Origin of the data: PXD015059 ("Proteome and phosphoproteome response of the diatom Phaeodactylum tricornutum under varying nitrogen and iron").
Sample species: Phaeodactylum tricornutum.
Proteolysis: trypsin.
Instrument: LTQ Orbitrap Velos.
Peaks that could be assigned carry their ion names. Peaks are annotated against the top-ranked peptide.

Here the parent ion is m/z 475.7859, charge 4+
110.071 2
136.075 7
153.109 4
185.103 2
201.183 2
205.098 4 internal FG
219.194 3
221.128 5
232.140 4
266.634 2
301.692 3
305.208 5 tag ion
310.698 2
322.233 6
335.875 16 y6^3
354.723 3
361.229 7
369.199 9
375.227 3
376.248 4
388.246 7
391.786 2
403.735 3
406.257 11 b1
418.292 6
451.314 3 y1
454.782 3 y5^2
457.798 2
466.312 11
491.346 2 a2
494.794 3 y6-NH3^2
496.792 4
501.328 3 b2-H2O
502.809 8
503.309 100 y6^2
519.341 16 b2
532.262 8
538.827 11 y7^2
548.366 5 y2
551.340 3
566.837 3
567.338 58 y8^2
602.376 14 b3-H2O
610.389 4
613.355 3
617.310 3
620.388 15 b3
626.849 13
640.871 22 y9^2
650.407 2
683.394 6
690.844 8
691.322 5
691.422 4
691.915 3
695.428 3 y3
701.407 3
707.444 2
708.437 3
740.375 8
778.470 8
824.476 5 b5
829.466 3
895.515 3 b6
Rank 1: [+304.2054]-TLTFGAPGRFPK[+304.2054] (confidence 0.99)
Calculated mass: 1899.1192 Da; Error: -2.5 ppm; Matched intensity: 60%; Bonds covered: 10 of 11; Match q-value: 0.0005; From protein: Uncharacterized protein (PHATRDRAFT_46281, B7G0P6); Residues: 659-670; Taxon: Phaeodactylum tricornutum; Neutral mass: 1899.114 Da; Stretches of unproven order: G8-R9